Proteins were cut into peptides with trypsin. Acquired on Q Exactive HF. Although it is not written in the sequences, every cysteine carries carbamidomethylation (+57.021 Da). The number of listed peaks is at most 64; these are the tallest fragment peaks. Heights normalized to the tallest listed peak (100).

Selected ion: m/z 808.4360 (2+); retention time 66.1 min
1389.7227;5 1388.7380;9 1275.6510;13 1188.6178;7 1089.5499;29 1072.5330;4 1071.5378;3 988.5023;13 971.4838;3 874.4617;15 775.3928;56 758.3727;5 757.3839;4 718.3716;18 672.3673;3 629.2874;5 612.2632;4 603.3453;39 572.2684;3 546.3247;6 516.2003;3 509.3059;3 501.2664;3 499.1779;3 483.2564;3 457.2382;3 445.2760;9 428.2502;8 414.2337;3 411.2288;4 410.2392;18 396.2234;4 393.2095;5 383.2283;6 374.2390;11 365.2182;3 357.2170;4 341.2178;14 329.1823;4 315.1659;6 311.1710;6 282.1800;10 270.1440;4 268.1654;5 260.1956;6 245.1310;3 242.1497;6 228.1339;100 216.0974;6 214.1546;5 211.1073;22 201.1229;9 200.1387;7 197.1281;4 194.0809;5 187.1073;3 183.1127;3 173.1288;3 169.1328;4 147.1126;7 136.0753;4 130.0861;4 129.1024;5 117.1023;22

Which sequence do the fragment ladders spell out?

For precursor m/z 808.4360 and charge 2+: neutral mass 1614.857 Da.

The y-ion series, read from the C-terminus, with a start of 19.018 (water plus a proton):
y1 147.1126: +128.0948 = K
y2 260.1956: +113.0830 = L/I
y3 374.2390: +114.0434 = N
y4 445.2760: +71.0370 = A
y5 546.3247: +101.0487 = T
y6 603.3453: +57.0206 = G
y7 718.3716: +115.0263 = tentatively D
y8 775.3928: +57.0212 = G
y9 874.4617: +99.0689 = V
y10 988.5023: +114.0406 = N
y11 1089.5499: +101.0476 = T
y12 1188.6178: +99.0679 = V
y13 1275.6510: +87.0332 = S
y14 1388.7380: +113.0870 = L/I
From: last y ion; to: whole peptide (MH+); difference: 227.13 = a gap that could be A + R, or L/I + N, or Q + V

The b-ion series, read from the N-terminus, with a start of 1.007 (one proton):
b2 228.1339: +227.1266 = a gap that could be A + R, or L/I + N, or Q + V
b3 341.2178: +113.0839 = L/I
b4 428.2502: +87.0324 = S

Sequence with mass gaps: [227.1266]LSVTNVG[115.0263]GTANLK. Mass does not tell L from I, so L stands for either.

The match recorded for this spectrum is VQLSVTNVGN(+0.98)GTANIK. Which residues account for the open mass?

VQ weighs 227.127, for the gap of 227.1266.
N(+0.98) weighs 115.027, for the gap of 115.0263.
Whole peptide: calculated 1614.858 Da, measured 1614.857.

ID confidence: almost certain, 99%
Peak identities: 129.1024: y(1)-H2O; 130.0861: y(1)-NH3; 147.1126: y(1); 173.1288: int(LS-CO); 183.1127: int(LS-H2O); 187.1073: int(SV); 200.1387: a(2); 201.1229: int(LS); 211.1073: b(2)-NH3; 214.1546: int(QL-CO); 216.0974: int(TN); 228.1339: b(2); 242.1497: int(QL); 260.1956: y(2); 311.1710: int(QLS-H2O); 315.1659: int(VTN); 329.1823: int(QLS); 341.2178: b(3); 374.2390: y(3); 410.2392: b(4)-H2O; 414.2337: int(VTNV); 428.2502: b(4); 445.2760: y(4); 509.3059: b(5)-H2O; 546.3247: y(5); 603.3453: y(6); 718.3716: y(7); 757.3839: y(8)-H2O; 758.3727: y(8)-NH3; 775.3928: y(8); 874.4617: y(9); 971.4838: y(10)-NH3; 988.5023: y(10); 1071.5378: y(11)-H2O; 1072.5330: y(11)-NH3; 1089.5499: y(11); 1188.6178: y(12); 1275.6510: y(13); 1388.7380: y(14)